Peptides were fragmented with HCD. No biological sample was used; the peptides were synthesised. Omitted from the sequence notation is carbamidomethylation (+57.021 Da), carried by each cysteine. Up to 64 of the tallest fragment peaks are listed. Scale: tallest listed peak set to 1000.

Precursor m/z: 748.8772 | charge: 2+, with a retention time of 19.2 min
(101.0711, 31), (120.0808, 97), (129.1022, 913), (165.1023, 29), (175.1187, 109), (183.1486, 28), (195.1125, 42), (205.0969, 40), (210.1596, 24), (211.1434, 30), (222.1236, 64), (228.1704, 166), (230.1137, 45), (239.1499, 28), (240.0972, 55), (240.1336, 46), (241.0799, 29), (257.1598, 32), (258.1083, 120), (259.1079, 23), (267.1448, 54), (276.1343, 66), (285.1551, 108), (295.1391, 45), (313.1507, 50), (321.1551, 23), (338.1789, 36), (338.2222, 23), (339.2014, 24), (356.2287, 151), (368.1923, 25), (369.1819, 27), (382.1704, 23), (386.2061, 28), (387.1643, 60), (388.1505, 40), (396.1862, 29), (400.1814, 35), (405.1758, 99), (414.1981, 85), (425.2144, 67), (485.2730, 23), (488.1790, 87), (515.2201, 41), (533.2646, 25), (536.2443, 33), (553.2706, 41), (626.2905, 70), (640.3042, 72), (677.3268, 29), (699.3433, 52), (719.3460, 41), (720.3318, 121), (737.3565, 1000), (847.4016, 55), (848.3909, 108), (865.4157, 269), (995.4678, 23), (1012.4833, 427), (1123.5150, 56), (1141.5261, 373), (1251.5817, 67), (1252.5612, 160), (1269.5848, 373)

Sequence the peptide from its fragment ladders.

The precursor sits at m/z 748.8772 with charge 2+, so the neutral mass is 1495.740 Da.

In the y series, reading runs from the C-terminus and begins at water plus a proton (19.018):
y1 175.1187: +156.1009 = R
y2 338.1789: +163.0602 = Y
y3 425.2144: +87.0355 = S
y4 553.2706: +128.0562 = Q
y5 640.3042: +87.0336 = S
y6 737.3565: +97.0523 = P
y7 865.4157: +128.0592 = Q
y8 1012.4833: +147.0676 = F
y9 1141.5261: +129.0428 = E
y10 1269.5848: +128.0587 = Q
Step from the final y ion to the whole peptide (MH+): 227.16 = a gap that fits K + V (order open)

b ions, from the N-terminus, starting at a proton (1.007):
b2 228.1704: +227.1631 = a gap that fits K + V (order open)
b3 356.2287: +128.0583 = Q
b4 485.2730: +129.0443 = E

These steps get as far as <gap 227.1631>QEFQPSQSYR, leaving the gaps open.

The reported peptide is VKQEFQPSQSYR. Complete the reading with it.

The gap of 227.1631 is VK, calculated 227.163.
Calculated mass 1495.742 Da; observed 1495.740 Da.

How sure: 0.99
Annotation: 101.0711: imm. Q, 120.0808: imm. F, 175.1187: y1, 210.1596: b2-H2O, 211.1434: b2-NH3, 228.1704: b2, 230.1137: int(QE-CO), 240.0972: int(QE-H2O), 257.1598: int(KQ), 258.1083: int(QE), 276.1343: int(FQ), 295.1391: int(QPS-H2O), 313.1507: int(QPS), 321.1551: y2-NH3, 338.1789: y2, 338.2222: b3-H2O, 339.2014: b3-NH3, 356.2287: b3, 368.1923: int(KQE-H2O), 369.1819: y6 2+, 386.2061: int(KQE), 387.1643: int(QEF-H2O), 400.1814: int(PSQS), 405.1758: int(QEF), 425.2144: y3, 485.2730: b4, 536.2443: y4-NH3, 553.2706: y4, 626.2905: y10-H2O 2+, 640.3042: y5, 699.3433: y11 2+, 719.3460: y6-H2O, 720.3318: y6-NH3, 737.3565: y6, 847.4016: y7-H2O, 848.3909: y7-NH3, 865.4157: y7, 1012.4833: y8, 1123.5150: y9-H2O, 1141.5261: y9, 1251.5817: y10-H2O, 1252.5612: y10-NH3, 1269.5848: y10